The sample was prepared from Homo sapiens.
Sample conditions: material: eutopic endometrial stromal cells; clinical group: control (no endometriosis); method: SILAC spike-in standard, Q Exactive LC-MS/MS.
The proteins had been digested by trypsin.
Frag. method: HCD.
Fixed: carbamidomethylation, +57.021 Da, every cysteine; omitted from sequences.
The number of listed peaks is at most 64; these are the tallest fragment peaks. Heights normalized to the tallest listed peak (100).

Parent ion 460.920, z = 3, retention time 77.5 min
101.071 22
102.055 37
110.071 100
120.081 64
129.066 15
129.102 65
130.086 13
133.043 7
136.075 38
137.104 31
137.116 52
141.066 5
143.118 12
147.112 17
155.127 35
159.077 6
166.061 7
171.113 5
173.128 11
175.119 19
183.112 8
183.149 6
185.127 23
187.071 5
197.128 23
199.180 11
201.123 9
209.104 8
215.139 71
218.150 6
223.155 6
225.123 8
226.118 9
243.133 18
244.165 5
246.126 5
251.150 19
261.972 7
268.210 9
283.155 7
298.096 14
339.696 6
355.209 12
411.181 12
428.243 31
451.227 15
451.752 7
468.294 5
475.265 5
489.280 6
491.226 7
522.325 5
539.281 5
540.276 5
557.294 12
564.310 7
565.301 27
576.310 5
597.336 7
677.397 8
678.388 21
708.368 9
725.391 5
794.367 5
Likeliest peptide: KLDAQ[+0.9840]VQELHAK
How sure: very strong
Mods: deamidation on Q5
Formula: C60H101N17O20
Monoisotopic mass: 1379.7409 Da
Explained intensity: 32%
Bonds covered: 7 of 11
From protein: Myosin-10 (MYH10, P35580)
Residues: 1256-1267
Protein's organism: Homo sapiens
Measured neutral mass: 1379.738 Da
Labelled peaks:
101.071 → imm Q
102.055 → imm E
110.071 → imm H
129.102 → y1-H2O
130.086 → y1-NH3
147.112 → y1
201.123 → y2-NH3
218.150 → y2
355.209 → y3
451.227 → int. ELHA
468.294 → y4
539.281 → b5-H2O
557.294 → b5
597.336 → y5
708.368 → y6-NH3
725.391 → y6